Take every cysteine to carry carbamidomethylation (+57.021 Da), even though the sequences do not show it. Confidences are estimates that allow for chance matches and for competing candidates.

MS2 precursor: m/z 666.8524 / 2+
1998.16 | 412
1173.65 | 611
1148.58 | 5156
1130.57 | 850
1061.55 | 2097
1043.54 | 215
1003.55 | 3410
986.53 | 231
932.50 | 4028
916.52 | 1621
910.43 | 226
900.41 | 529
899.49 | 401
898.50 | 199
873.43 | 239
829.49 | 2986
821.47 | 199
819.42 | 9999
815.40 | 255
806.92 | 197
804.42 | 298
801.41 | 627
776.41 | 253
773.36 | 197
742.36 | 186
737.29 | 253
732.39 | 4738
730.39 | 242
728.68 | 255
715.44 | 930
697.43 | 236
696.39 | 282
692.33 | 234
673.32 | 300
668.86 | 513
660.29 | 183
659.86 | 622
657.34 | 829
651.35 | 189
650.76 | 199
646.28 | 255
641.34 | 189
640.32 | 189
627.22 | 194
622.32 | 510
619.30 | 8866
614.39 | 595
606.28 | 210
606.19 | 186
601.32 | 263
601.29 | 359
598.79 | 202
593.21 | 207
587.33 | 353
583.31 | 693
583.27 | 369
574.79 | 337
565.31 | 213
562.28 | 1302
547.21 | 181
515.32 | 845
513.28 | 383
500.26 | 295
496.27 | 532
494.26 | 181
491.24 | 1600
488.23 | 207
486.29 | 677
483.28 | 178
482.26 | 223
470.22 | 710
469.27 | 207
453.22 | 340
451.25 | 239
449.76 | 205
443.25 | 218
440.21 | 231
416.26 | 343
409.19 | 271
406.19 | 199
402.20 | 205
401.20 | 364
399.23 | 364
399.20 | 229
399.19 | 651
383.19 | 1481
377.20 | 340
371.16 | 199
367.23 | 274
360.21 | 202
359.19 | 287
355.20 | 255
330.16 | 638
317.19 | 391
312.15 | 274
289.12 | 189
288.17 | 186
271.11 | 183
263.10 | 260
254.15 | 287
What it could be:
1. ALSELSLGAGGETK (prob. 99%)
Chemical formula: C56H97N15O22 | Monoisotopic mass: 1331.6933 Da | Mass error: -2.3 ppm | Intensity explained: 61% | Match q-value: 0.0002 | Order taken from the database: A1-L2, E12-K14
Assigned peaks: b3-H2O (254.15); internal-LSE (330.16); y3-H2O (359.19); y3 (377.20); b4-H2O (383.19); b4 (401.20); y5 (491.24); b5-H2O (496.27); y6 (562.28); y12++ (574.79); b6-H2O (583.31); y7-H2O (601.29); b6 (601.32); y7 (619.30); y13-H2O++ (622.32); b7-H2O (696.39); y8 (732.39); y9-H2O (801.41); y9 (819.42); b10 (899.49); y10 (932.50); y11-H2O (1043.54); y11 (1061.55); y12-H2O (1130.57); y12 (1148.58)

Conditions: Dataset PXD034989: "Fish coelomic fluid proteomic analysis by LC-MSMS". Proteins were subjected to digestion with trypsin. Analysis was carried out on timsTOF Pro.